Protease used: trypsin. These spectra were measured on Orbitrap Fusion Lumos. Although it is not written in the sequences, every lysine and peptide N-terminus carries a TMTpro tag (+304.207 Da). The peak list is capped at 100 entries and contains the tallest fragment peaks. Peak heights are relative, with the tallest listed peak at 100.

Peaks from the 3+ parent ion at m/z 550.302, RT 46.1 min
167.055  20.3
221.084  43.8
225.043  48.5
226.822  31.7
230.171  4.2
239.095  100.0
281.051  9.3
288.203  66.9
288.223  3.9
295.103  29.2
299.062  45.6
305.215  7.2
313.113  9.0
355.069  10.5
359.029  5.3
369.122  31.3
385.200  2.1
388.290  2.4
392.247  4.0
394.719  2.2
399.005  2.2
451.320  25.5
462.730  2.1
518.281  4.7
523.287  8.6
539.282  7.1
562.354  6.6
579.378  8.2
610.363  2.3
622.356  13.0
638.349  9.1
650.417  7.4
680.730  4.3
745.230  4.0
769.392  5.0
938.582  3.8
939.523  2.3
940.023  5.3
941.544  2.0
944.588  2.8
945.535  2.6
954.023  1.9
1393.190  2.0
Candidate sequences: {"SMVM(ox)TEAQK": "likely", "SM(ox)VMTEAQK": "long shot"}
These differ only in where the modification sits.
Observed mass: 1647.884 Da
Fragment assignments (first sequence):
m/z 305.215: tag ion
m/z 392.247: b1+
m/z 451.320: y1+
m/z 523.287: b2+
m/z 562.354: y2-NH3+
m/z 579.378: y2+
m/z 622.356: b3+
m/z 650.417: y3+
m/z 769.392: b4+